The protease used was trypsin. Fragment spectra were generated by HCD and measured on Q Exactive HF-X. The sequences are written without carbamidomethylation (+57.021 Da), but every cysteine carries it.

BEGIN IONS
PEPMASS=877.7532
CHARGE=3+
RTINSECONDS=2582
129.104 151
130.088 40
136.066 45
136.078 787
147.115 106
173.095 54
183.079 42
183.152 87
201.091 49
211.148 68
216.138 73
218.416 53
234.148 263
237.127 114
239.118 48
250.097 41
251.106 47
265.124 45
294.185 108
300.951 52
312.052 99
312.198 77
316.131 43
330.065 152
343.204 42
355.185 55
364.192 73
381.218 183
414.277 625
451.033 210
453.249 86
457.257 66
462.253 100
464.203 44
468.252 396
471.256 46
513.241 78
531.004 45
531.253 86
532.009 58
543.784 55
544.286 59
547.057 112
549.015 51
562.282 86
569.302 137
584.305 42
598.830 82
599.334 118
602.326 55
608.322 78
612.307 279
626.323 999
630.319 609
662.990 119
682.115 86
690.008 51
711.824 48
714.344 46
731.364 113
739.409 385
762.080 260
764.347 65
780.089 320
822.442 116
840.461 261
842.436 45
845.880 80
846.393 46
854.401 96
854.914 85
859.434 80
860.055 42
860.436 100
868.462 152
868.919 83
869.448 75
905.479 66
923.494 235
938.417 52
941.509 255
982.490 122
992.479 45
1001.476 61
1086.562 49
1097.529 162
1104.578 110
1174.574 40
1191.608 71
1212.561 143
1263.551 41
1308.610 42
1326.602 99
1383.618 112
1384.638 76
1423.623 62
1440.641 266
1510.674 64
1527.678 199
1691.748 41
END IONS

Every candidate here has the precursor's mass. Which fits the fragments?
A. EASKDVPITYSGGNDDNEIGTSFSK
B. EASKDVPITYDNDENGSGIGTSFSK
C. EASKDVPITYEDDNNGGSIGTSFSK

The answer is A. For the b and y ions, the match counts are 21 for A, 15 for B and 15 for C.

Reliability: 99%
Fragment assignments:
147.115 y(1)
234.148 y(2)
381.218 y(3)
468.252 y(4)
569.302 y(5)
626.323 y(6)
739.409 y(7)
868.462 y(8)
982.490 y(9)
1097.529 y(10)
1212.561 y(11)
1326.602 y(12)
1383.618 y(13)
1440.641 y(14)
1527.678 y(15)
764.347 y(15)++
845.880 y(16)++
1001.476 y(19)++
201.091 b(2)
531.253 b(5)
630.319 b(6)
840.461 b(8)
941.509 b(9)
471.256 b(9)++
1104.578 b(10)
1191.608 b(11)
129.104 y(1)-H2O
130.088 y(1)-NH3
216.138 y(2)-H2O
364.192 y(3)-NH3
1423.623 y(14)-NH3
711.824 y(14)-H2O++
183.079 b(2)-H2O
513.241 b(5)-H2O
612.307 b(6)-H2O
355.185 b(7)-H2O++
822.442 b(8)-H2O
923.494 b(9)-H2O
462.253 b(9)-H2O++
1086.562 b(10)-H2O
543.784 b(10)-H2O++
1174.574 b(11)-NH3
938.417 b(18)-NH3++
173.095 a(2)
602.326 a(6)
183.152 internal PI-CO
211.148 internal PI
237.127 internal TY-CO
251.106 internal YS
265.124 internal TY
294.185 internal PIT-H2O
312.198 internal PIT
316.131 internal SGGN
343.204 internal KDV
136.078 imm Y
544.286 b(10)-H2O++ isotope